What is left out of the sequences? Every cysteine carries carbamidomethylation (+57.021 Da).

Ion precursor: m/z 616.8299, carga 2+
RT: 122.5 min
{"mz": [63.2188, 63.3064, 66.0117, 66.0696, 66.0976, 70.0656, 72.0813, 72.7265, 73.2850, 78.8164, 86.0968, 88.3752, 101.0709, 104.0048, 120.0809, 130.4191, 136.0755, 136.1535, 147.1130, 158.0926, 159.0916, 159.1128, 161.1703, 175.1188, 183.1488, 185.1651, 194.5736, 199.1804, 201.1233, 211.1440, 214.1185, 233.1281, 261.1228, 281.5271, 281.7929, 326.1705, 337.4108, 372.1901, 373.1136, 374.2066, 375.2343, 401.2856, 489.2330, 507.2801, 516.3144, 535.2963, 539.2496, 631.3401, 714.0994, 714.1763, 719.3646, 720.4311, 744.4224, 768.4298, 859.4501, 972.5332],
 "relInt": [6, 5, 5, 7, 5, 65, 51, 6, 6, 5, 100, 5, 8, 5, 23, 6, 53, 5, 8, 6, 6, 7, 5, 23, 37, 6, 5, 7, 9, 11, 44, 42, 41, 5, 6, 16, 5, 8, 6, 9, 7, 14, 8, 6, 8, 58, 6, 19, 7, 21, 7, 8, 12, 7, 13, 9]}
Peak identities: 86.0968: immonium L/I, 70.0656: immonium P, 535.2963: y(9)++, 136.0755: immonium Y, 233.1281: a(2), 261.1228: b(2), 183.1488: int. PL-CO, 175.1188: y(1), 631.3401: y(5), 326.1705: int. PLD, 401.2856: y(3), 859.4501: y(7), 744.4224: y(6), 211.1440: int. PL, 374.2066: b(3), 972.5332: y(8), 516.3144: y(4), 489.2330: b(4), 158.0926: y(1)-NH3
Suggested sequence: YPLDLDDILR
Reliability: firm
Other candidates: nothing close
Molecular formula: C56H89N13O18 | Precursor error: +0.3 ppm | Explained intensity: 61% | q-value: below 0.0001 | Protein match: Probable phosphatase HAD1 (HAD1, J9VX38) | Location: 84-93 | Species: Cryptococcus neoformans | Order not fixed by the main ion series: none

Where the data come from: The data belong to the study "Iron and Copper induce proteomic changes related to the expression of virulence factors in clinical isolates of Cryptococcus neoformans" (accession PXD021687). Material from Cryptococcus neoformans VNI was analysed. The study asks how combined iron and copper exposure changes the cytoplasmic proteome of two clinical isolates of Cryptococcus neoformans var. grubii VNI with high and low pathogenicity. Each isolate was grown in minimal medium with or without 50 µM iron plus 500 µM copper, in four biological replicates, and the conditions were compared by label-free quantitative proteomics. Experimental condition: strain: clinical isolate 2807 (VNI); material: cytoplasmic protein extract of yeast cells; medium: minimal medium. enzyme=trypsin. Run on Q Exactive HF.